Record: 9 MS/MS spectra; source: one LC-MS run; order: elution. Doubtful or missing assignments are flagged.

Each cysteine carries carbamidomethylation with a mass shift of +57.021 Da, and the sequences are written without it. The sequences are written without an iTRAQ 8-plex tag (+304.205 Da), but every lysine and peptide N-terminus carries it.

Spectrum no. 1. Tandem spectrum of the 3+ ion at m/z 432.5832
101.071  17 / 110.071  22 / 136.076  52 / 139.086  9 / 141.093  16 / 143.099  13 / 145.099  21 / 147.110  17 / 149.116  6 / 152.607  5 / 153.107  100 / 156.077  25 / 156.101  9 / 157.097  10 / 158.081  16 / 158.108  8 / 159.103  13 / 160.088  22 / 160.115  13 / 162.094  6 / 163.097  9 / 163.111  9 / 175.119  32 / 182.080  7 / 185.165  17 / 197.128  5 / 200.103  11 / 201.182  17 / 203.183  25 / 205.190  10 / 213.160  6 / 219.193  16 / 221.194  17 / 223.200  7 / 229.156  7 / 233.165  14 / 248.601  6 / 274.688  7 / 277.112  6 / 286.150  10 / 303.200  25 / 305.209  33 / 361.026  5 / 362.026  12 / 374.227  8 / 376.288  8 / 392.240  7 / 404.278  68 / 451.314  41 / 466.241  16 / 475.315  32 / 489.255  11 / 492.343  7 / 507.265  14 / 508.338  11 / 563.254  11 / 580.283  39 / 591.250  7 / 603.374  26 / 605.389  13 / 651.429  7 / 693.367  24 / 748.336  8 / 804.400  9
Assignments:
imm Q	101.071
imm Y	136.076
y1	175.119
y2-NH3	286.150
a1	376.288
b1	404.278
y3	466.241
b2	475.315
y4-NH3	563.254
y4	580.283
b3	603.374
y5	693.367
y6-NH3	804.400
Best match: VAQINYQR (prob. 90%)
Molecular formula: C50[13C]7H94N17[15N]O16

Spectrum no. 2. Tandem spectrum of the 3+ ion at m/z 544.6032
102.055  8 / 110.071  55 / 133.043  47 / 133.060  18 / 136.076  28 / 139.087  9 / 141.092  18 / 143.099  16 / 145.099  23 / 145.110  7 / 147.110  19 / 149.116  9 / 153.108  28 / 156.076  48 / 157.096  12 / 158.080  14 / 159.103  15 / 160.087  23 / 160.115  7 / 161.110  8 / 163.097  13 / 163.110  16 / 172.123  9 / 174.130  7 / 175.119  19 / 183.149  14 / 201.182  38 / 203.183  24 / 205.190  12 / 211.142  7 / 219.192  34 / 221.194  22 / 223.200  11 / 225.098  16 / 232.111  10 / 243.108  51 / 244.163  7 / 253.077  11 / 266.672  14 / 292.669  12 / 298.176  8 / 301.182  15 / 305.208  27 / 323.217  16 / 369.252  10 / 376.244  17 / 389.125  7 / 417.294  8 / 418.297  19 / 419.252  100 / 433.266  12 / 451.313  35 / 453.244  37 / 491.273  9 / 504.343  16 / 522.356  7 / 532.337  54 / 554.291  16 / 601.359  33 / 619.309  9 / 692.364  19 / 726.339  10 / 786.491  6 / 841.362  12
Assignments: no assignments
Best match: no peptide assigned

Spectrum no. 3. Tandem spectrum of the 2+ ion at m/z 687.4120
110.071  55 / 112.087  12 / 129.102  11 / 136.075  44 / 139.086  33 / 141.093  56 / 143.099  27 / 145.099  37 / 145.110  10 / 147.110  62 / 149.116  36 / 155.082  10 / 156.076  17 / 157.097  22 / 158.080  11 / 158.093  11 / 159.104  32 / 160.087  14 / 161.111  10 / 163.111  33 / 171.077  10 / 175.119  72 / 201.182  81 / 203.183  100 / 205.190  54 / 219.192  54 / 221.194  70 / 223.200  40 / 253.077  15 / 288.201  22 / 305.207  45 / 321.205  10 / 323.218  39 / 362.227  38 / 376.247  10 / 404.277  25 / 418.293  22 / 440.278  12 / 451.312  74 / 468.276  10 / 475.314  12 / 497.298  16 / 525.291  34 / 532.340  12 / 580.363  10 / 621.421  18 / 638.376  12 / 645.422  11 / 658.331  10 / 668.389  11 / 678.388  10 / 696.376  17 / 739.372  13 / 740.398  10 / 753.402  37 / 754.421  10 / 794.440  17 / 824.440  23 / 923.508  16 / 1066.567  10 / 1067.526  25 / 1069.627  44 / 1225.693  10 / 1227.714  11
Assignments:
imm Y	136.075
b1	362.227
y1	451.312
a2	497.298
b2	525.291
y3	621.421
b3	638.376
b4	753.402
b5	824.440
b6	923.508
Best match: GYLDAVK (prob. 80%)

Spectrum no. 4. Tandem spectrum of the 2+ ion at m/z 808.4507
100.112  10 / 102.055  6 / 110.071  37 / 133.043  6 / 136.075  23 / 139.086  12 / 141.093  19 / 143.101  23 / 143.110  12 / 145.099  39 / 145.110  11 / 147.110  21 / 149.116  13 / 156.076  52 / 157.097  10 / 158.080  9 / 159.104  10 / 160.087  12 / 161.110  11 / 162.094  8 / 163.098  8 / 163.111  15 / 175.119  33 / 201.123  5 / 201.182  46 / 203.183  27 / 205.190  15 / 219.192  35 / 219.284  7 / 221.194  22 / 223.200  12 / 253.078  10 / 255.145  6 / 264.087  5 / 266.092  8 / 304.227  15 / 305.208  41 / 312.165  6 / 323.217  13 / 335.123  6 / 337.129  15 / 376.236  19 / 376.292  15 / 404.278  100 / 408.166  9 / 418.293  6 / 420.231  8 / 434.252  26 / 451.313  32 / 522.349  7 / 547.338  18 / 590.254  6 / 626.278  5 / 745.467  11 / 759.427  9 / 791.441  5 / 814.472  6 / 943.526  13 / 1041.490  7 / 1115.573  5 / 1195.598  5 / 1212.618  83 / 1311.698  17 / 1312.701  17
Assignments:
imm E	102.055
y1	175.119
a1	376.292
b1	404.278
internal-PGDEVQ	626.278
y7	814.472
y8	943.526
y10	1115.573
y11-NH3	1195.598
y11	1212.618
Best match: VPGDEVQVALER (prob. 70%)

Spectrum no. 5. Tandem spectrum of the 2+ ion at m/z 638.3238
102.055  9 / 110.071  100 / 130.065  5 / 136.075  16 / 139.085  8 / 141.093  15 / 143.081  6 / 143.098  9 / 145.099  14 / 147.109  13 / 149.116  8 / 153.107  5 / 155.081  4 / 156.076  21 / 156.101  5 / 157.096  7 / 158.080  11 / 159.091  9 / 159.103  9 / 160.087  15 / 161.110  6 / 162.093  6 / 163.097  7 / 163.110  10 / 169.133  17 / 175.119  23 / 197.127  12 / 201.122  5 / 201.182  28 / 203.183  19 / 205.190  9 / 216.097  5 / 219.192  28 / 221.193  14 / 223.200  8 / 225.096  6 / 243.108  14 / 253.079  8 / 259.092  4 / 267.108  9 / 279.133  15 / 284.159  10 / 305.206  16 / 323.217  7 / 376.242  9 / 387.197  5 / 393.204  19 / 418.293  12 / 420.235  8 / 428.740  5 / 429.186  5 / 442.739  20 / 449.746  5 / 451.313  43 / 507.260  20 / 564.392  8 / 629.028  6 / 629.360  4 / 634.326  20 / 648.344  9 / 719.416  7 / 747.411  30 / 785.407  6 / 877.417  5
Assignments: no assignments
Best match: unknown

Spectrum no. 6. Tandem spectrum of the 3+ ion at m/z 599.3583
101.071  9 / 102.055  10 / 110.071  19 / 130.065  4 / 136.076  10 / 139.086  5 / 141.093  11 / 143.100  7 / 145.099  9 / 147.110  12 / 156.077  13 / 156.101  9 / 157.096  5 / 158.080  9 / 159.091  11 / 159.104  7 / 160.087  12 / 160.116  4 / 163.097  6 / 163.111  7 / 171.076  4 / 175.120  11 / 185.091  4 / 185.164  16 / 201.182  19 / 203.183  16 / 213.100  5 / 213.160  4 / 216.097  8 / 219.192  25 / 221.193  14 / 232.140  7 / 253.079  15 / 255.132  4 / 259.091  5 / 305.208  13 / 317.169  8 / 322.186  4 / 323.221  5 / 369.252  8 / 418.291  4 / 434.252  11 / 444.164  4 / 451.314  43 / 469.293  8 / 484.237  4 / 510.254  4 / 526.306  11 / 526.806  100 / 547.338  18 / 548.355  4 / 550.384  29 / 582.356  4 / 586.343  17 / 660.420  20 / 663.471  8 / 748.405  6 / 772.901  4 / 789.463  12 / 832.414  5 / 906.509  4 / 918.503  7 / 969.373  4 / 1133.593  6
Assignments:
imm Q	101.071
imm E	102.055
b1	434.252
y1	451.314
b2	547.338
y2	550.384
b3	660.420
y3	663.471
b4	789.463
b5	918.503
b7	1133.593
Best match: ELIEESQIVK (prob. 98%)
Molecular formula: C66[13C]14H138N18[15N]2O25 | Protein match: Guanine nucleotide exchange factor VAV2 (C7M84_024699, A0A423U0B6)

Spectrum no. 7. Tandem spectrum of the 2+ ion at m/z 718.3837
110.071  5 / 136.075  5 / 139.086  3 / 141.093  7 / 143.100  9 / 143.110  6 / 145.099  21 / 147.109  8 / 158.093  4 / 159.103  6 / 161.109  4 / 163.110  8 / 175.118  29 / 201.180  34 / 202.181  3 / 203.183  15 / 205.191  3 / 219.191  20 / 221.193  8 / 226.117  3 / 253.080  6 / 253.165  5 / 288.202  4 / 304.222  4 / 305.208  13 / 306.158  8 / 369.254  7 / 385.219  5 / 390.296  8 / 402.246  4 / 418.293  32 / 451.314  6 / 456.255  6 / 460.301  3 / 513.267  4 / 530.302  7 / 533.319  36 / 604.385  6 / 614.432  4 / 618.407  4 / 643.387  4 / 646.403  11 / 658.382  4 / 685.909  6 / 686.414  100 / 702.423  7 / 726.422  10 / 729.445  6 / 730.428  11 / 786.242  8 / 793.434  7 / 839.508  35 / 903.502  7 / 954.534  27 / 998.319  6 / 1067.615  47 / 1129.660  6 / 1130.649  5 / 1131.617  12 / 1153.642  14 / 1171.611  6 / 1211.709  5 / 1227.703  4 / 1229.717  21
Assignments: no assignments
Best match: unknown

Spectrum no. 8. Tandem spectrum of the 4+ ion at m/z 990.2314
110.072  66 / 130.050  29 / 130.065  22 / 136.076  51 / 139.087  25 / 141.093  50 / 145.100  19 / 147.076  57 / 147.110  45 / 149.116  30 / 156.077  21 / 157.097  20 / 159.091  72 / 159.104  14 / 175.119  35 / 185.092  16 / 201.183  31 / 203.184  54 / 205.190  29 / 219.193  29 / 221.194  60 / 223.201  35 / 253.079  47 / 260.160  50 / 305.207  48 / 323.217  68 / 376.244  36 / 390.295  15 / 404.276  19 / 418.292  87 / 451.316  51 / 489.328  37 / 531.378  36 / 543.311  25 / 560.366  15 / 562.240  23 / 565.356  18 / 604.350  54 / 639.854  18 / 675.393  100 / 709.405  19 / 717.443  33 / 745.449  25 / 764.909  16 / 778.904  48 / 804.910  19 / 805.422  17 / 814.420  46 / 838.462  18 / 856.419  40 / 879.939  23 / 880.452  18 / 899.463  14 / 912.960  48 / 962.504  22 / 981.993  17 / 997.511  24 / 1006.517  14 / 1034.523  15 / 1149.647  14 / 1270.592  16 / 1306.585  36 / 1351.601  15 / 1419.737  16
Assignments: no assignments
Best match: no reliable match

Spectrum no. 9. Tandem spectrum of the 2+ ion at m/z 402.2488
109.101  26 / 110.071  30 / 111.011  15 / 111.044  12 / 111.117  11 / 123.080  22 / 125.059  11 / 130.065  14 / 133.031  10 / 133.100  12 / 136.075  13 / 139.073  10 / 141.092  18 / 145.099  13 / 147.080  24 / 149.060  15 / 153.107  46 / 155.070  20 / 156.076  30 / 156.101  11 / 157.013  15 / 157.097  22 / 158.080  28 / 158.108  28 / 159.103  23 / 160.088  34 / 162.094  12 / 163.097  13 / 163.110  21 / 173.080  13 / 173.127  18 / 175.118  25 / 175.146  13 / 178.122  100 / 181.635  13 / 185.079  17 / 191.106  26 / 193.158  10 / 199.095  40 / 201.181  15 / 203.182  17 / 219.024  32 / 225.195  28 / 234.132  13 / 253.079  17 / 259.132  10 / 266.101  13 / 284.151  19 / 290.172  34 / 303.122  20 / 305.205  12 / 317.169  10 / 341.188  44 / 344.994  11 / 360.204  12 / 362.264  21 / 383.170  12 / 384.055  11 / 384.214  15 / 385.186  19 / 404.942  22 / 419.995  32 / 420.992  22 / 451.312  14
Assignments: no assignments
Best match: no peptide assigned

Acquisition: The material is from Penaeus vannamei. The sample: material: hepatopancreas; treatment: white spot syndrome virus infection; time: 12 h post infection. Proteins were digested with trypsin. Analysis was carried out on Q Exactive HF.